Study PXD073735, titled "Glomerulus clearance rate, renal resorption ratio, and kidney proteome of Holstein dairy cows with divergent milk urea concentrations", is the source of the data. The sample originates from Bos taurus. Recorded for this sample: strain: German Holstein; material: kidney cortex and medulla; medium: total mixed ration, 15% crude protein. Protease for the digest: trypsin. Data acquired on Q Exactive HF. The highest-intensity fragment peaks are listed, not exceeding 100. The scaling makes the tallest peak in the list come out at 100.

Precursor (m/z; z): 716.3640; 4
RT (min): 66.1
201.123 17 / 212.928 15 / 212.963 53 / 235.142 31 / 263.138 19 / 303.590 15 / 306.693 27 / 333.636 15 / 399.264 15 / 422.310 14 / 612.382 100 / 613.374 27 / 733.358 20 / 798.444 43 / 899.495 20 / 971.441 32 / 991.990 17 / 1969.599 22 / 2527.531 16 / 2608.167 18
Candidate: VYNIEFNPPKTM[Oxidation]GIDDLTGEPLVQR, probability 60%
Peak identities: [(612.382, "y5"), (306.693, "y5^2+"), (798.444, "y7"), (899.495, "y8"), (263.138, "b2"), (235.142, "a2")]